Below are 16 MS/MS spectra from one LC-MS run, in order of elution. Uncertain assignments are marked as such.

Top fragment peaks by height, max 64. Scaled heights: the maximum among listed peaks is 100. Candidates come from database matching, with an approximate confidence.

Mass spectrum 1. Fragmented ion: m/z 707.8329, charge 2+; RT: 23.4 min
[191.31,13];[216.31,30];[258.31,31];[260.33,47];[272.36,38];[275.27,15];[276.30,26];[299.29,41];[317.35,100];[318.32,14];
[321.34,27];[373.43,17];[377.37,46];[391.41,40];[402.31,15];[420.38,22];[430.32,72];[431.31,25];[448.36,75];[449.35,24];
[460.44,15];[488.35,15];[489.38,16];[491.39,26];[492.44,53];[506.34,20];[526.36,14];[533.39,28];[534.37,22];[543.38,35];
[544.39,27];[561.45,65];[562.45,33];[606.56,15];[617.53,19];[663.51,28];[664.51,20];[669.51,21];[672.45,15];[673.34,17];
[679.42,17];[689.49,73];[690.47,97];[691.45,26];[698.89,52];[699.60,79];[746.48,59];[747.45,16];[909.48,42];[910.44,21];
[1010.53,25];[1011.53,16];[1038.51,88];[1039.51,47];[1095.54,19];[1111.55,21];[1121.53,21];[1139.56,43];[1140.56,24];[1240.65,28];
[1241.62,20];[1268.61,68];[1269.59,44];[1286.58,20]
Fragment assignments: 191.31: a_2; 276.30: y_2; 377.37: y_3; 488.35: y_4-H2O; 489.38: b_4; 506.34: y_4; 663.51: y_10-H2O(2+); 672.45: y_10(2+); 698.89: p-H2O(2+); 746.48: b_6; 747.45: b_6+i; 909.48: b_7; 910.44: b_7+i; 1010.53: a_8; 1038.51: b_8; 1039.51: b_8+i; 1111.55: a_9; 1121.53: b_9-H2O; 1139.56: b_9; 1140.56: b_9+i; 1240.65: a_10; 1268.61: b_10; 1269.59: b_10+i
Candidate peptides: {"AFNRQEYETEK": "near certain"}
PTMs: none | Molecular formula: C61H91N17O22 | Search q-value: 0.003

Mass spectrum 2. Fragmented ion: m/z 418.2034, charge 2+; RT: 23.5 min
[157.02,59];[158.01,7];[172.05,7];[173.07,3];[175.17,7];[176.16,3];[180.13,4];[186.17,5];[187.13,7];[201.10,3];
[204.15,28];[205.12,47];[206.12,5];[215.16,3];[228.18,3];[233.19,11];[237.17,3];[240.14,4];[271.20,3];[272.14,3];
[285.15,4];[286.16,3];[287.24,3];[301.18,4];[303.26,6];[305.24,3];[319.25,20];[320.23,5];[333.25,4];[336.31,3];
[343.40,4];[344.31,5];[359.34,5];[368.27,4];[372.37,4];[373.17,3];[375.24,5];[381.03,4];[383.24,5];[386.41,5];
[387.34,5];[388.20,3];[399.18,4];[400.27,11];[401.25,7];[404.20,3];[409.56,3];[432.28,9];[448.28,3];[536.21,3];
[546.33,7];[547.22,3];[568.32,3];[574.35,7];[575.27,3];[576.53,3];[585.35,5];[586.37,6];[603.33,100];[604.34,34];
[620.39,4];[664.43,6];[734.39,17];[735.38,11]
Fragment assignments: 186.17: y_2-H2O; 187.13: y_2-NH3; 204.15: y_2; 205.12: a_2; 215.16: b_2-H2O; 233.19: b_2; 301.18: y_3-H2O; 319.25: y_3; 404.20: b_4; 432.28: y_4; 546.33: y_5; 547.22: y_5+i; 585.35: y_6-H2O; 603.33: y_6; 604.34: y_6+i; 734.39: y_7
Candidate peptides: {"TMGNLDGK": "near certain"}
PTMs: none | Molecular formula: C33H58N10O13S | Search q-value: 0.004

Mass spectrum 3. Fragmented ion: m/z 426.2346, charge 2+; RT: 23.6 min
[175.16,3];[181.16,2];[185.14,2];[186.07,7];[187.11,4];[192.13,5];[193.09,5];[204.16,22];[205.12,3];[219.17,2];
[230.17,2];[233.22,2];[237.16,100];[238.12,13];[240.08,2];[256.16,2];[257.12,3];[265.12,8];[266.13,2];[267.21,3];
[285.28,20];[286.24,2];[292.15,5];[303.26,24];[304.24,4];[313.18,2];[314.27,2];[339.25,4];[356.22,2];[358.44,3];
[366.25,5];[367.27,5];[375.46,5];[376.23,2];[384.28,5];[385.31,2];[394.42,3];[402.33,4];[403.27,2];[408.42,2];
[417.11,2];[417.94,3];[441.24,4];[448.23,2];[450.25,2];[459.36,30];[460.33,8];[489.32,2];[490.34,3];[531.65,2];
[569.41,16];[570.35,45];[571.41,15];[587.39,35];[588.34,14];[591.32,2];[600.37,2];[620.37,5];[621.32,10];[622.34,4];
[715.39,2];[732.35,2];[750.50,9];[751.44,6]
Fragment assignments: 204.16: y_2; 237.16: a_2; 265.12: b_2; 285.28: y_3-H2O; 303.26: y_3; 384.28: y_4-H2O; 402.33: y_4; 450.25: b_4; 459.36: y_5; 460.33: y_5+i; 569.41: y_6-H2O; 570.35: y_6-NH3; 571.41: y_6-NH3+i; 587.39: y_6; 588.34: y_6+i; 620.37: a_6; 750.50: y_7; 751.44: y_7+i
Candidate peptides: {"TYQGVVGK": "very likely"}
PTMs: none | Molecular formula: C38H62N10O12 | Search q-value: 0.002

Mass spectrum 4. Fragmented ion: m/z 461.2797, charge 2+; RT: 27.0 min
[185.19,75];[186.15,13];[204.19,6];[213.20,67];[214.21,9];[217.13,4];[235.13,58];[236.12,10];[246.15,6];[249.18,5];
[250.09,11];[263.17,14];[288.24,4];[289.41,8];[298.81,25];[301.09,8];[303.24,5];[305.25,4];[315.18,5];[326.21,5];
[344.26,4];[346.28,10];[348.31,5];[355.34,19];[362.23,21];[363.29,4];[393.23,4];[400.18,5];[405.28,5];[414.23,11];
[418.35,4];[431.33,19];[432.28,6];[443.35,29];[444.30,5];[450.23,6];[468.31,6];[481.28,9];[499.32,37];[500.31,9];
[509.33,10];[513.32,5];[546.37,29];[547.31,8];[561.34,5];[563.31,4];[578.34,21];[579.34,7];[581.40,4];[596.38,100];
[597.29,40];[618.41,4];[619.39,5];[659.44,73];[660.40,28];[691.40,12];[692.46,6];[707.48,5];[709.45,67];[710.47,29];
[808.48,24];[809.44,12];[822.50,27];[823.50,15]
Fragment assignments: none
Candidate peptides: unknown

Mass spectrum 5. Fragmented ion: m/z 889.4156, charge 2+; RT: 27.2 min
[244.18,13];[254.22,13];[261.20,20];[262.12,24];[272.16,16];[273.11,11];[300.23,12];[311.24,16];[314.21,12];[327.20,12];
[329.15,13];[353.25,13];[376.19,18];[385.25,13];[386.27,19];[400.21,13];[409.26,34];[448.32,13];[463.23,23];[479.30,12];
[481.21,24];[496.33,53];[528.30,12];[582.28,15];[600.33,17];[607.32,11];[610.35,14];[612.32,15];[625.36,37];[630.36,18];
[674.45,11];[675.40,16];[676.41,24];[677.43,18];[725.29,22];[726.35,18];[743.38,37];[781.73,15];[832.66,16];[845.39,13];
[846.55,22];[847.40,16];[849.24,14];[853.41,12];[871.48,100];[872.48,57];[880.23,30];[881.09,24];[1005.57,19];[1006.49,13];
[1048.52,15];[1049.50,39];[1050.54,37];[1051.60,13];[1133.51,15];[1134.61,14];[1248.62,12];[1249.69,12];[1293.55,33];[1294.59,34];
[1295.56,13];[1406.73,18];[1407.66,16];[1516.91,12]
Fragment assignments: none
Candidate peptides: none found

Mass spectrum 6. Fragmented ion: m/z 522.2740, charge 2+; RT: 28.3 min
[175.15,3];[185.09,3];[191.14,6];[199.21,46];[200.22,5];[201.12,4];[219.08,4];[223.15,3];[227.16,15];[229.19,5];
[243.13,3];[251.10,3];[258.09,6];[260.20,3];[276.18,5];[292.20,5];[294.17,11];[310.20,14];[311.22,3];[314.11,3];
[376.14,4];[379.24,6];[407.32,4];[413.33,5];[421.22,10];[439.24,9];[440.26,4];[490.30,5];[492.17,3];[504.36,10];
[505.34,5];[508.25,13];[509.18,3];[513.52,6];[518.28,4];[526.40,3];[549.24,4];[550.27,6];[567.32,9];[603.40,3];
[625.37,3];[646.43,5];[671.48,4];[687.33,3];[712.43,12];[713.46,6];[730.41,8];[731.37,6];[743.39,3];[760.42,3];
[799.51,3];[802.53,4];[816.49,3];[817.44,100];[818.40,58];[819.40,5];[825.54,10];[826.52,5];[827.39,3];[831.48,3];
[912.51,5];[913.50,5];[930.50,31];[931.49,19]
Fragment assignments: 199.21: a_2; 227.16: b_2; 292.20: y_2-H2O; 310.20: y_2; 421.22: y_3-H2O; 439.24: y_3; 549.24: y_4-H2O; 550.27: y_4-NH3; 567.32: y_4; 712.43: y_5-H2O; 713.46: y_5-H2O+i; 730.41: y_5; 817.44: y_6; 818.40: y_6+i; 912.51: y_7-H2O; 930.50: y_7; 931.49: y_7+i
Candidate peptides: {"ILSYQEYK": "near certain"}
PTMs: none | Molecular formula: C49H74N10O15 | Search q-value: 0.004

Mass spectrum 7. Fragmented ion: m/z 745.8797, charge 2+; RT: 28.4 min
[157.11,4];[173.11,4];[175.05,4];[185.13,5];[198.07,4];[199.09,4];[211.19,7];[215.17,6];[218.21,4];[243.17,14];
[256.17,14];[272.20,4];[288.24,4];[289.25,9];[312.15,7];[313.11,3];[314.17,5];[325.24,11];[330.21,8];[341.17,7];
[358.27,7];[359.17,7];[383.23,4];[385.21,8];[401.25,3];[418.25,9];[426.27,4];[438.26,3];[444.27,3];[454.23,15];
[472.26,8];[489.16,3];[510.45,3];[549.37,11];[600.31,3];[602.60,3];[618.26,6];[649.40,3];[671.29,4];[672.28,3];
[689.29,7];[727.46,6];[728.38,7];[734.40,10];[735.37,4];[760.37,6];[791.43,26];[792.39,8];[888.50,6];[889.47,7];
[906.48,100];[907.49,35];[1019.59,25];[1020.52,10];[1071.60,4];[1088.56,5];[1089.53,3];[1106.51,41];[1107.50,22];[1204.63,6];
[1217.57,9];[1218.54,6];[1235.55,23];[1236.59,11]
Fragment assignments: none
Candidate peptides: no confident match

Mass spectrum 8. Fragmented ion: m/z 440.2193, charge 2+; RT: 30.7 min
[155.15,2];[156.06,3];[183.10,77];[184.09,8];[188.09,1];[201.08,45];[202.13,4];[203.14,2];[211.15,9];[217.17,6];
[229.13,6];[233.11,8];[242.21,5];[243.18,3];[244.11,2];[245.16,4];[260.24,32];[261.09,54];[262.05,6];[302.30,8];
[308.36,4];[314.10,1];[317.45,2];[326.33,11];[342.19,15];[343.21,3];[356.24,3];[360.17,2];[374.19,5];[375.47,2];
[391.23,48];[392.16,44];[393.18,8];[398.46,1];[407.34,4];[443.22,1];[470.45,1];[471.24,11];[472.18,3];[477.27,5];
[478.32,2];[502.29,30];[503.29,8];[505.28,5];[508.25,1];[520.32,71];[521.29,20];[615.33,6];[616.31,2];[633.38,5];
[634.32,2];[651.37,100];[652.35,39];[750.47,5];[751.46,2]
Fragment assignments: 201.08: a_2; 211.15: b_2-H2O; 229.13: b_2; 242.21: y_2-H2O; 260.24: y_2; 261.09: y_4(2+); 326.33: y_5(2+); 342.19: b_3-H2O; 360.17: b_3; 374.19: y_3-NH3; 391.23: y_3; 471.24: b_4-H2O; 472.18: b_4-H2O+i; 520.32: y_4; 521.29: y_4+i; 633.38: y_5-H2O; 651.37: y_5; 652.35: y_5+i; 750.47: y_6; 751.46: y_6+i
Candidate peptides: {"EVMEMLK": "very likely"}
PTMs: none | Molecular formula: C37H66N8O12S2 | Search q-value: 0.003

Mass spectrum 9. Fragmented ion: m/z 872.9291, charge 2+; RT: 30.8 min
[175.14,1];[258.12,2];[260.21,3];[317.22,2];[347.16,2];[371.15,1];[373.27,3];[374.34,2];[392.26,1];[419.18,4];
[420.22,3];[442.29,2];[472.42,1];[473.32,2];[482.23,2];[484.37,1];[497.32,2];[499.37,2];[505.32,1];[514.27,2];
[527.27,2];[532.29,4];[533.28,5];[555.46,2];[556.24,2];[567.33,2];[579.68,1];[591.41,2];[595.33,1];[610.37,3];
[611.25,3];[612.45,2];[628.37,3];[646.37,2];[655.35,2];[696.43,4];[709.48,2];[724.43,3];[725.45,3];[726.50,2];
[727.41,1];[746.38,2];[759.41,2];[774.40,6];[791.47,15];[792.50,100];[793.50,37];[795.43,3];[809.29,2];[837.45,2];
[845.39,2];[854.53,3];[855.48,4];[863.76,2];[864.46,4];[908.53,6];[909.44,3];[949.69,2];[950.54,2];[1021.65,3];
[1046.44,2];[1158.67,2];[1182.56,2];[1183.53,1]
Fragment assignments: 628.37: y_10-H2O(2+); 724.43: b_6; 795.43: y_6; 837.45: b_7; 908.53: y_7; 909.44: y_7+i
Candidate peptides: {"LNDEDHLLVETQYR": "very likely"}
PTMs: none | Molecular formula: C75H117N21O27 | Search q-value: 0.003

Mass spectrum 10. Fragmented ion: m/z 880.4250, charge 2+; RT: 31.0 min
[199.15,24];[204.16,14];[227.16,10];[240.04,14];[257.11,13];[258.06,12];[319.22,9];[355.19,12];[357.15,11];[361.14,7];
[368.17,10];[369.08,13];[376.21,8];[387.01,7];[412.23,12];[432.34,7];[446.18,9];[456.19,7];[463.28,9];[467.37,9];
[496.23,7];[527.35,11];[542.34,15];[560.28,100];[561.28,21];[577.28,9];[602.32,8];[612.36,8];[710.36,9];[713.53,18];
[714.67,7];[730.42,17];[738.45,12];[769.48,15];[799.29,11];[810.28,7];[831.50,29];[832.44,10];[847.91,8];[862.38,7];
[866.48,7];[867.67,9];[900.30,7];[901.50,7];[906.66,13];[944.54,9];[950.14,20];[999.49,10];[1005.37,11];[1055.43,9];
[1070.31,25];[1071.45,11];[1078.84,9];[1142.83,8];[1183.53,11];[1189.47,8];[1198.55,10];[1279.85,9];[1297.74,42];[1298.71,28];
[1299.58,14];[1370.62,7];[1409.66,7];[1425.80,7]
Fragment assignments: 355.19: y_3; 412.23: y_4; 527.35: y_5; 560.28: b_5-NH3; 561.28: b_5-NH3+i; 577.28: b_5; 769.48: y_7; 900.30: y_8; 999.49: y_9; 1070.31: y_10; 1071.45: y_10+i; 1183.53: y_11; 1409.66: y_13-NH3
Candidate peptides: {"LGYQDIAVMNQDGHAK": "near certain"}
PTMs: none | Molecular formula: C75H118N22O25S | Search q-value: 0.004

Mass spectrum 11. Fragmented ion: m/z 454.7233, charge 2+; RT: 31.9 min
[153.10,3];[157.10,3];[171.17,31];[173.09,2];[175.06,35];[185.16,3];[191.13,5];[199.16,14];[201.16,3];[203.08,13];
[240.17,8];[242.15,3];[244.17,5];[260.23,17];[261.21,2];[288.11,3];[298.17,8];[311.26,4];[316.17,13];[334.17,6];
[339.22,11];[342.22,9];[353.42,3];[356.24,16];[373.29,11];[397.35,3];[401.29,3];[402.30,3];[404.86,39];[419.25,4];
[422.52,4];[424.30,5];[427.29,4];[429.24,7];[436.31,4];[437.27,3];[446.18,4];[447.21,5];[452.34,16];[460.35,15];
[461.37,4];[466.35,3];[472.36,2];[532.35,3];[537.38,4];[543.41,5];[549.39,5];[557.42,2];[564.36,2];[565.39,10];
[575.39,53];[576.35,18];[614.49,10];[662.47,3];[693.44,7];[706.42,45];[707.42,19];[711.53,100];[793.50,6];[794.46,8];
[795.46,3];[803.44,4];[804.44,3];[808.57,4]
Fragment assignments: 175.06: a_2; 185.16: b_2-H2O; 203.08: b_2; 260.23: y_2; 316.17: b_3-H2O; 334.17: b_3; 356.24: y_3-NH3; 373.29: y_3; 460.35: y_4; 461.37: y_4+i; 557.42: y_5-H2O; 575.39: y_5; 576.35: y_5+i; 706.42: y_6; 707.42: y_6+i; 793.50: y_7
Candidate peptides: {"DSMDSLLK": "very likely"}
PTMs: none | Molecular formula: C37H65N9O15S | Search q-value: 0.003

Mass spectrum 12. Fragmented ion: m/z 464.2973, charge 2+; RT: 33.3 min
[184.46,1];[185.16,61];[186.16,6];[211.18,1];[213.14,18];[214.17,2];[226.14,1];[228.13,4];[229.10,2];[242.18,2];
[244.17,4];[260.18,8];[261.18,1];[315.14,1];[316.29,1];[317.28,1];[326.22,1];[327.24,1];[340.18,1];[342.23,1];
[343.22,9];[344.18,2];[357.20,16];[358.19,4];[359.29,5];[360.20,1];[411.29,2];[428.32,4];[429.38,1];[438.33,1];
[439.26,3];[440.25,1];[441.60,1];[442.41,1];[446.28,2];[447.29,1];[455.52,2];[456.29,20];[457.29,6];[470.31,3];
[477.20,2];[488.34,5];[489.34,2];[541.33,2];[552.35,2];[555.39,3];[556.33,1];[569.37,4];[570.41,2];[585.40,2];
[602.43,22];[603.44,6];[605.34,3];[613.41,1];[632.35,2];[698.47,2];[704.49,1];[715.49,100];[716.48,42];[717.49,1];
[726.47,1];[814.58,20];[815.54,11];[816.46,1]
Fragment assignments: 185.16: a_2; 213.14: b_2; 260.18: y_2; 359.29: y_3; 360.20: y_3+i; 470.31: y_4-H2O; 488.34: y_4; 489.34: y_4+i; 569.37: b_5; 570.41: b_5+i; 602.43: y_5; 603.44: y_5+i; 715.49: y_6; 716.48: y_6+i; 814.58: y_7; 815.54: y_7+i
Candidate peptides: {"LVINEVIK": "very likely"}
PTMs: none | Molecular formula: C43H78N10O12 | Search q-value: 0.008

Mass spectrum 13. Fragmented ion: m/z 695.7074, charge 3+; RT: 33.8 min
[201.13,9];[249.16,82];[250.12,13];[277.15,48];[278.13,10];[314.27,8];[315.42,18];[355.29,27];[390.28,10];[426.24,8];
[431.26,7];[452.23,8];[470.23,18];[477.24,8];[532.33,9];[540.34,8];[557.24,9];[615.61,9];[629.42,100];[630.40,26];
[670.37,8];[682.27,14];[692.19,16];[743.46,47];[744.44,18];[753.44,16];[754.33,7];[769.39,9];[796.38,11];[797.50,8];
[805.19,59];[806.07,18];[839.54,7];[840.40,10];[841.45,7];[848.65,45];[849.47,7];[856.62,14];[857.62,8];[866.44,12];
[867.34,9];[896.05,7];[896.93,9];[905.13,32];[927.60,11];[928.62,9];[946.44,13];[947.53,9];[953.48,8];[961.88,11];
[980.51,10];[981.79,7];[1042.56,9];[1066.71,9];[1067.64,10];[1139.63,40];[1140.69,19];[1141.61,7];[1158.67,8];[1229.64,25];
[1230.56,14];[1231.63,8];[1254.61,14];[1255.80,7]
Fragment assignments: none
Candidate peptides: unidentified

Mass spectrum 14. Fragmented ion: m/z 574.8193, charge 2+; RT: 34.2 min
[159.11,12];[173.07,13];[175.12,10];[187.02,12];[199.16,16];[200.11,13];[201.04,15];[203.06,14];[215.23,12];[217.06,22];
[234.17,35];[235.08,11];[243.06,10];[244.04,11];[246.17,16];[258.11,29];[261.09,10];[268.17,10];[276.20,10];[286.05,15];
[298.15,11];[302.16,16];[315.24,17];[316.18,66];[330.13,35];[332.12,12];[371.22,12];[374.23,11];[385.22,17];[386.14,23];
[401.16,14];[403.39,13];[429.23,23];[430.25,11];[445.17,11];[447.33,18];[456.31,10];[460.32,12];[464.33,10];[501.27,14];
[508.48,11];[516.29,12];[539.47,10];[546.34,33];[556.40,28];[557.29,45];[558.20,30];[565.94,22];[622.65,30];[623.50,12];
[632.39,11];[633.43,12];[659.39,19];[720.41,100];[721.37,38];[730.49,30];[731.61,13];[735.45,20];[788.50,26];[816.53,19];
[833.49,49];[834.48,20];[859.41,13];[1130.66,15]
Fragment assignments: 175.12: a_2; 203.06: b_2; 258.11: y_2-NH3; 298.15: b_3-H2O; 316.18: b_3; 385.22: y_3-H2O; 386.14: y_3-NH3; 401.16: a_4; 403.39: y_3; 429.23: b_4; 516.29: y_4; 565.94: p-H2O(2+); 633.43: b_6; 720.41: y_6; 721.37: y_6+i; 833.49: y_7; 834.48: y_7+i
Candidate peptides: {"SDIIFGIQQK": "likely"}

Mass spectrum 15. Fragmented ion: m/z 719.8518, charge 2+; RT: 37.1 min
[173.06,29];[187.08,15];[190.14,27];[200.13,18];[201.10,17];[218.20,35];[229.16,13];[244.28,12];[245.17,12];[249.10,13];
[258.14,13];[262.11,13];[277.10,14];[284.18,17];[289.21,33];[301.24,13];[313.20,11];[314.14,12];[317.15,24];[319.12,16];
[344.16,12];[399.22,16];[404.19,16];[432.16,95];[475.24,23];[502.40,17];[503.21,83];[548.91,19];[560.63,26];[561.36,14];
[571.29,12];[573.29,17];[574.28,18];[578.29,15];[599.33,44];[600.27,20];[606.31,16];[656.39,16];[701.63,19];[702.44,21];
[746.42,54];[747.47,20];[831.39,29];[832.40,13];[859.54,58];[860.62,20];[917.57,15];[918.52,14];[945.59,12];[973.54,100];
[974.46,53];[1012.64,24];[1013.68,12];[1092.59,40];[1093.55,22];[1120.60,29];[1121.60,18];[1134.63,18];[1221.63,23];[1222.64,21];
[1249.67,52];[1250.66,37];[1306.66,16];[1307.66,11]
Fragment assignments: 173.06: y_2-NH3; 190.14: y_2; 319.12: y_3; 399.22: b_3; 571.29: a_5; 599.33: b_5; 600.27: b_5+i; 746.42: b_6; 747.47: b_6+i; 859.54: b_7; 860.62: b_7+i; 945.59: a_8; 973.54: b_8; 974.46: b_8+i; 1120.60: b_9; 1121.60: b_9+i; 1221.63: a_10; 1249.67: b_10; 1250.66: b_10+i; 1306.66: b_11; 1307.66: b_11+i
Candidate peptides: {"RLEAEFLNFEGN": "near certain"}
PTMs: none | Molecular formula: C64H95N17O21 | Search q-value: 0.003

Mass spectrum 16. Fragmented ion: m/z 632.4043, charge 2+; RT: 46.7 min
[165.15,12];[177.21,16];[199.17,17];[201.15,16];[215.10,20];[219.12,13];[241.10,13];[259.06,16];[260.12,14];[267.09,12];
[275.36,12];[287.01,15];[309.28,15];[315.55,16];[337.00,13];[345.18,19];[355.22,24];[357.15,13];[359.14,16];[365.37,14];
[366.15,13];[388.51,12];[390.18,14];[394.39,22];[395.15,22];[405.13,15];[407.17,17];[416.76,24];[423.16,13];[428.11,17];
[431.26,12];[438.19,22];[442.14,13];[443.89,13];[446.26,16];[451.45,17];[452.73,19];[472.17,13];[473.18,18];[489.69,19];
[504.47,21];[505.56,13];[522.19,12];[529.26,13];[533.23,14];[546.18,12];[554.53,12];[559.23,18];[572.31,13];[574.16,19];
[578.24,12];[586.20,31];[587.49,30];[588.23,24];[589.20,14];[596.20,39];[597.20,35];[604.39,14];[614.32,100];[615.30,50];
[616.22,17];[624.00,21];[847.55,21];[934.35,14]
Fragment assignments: none
Candidate peptides: none found

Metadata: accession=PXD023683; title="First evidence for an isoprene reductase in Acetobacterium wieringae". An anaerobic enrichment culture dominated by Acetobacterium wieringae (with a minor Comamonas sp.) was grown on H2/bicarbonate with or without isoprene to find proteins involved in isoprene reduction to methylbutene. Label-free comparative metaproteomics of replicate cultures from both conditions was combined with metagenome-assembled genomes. The sample: organism: enrichment culture (Acetobacterium wieringae and Comamonas sp.); material: cells; medium: H2/bicarbonate minimal medium; treatment: no isoprene; time: 10 days. Proteins were subjected to digestion with trypsin. Run on Orbitrap Fusion Lumos, fragmented with HCD. Fragment tolerance: 0.5 m/z.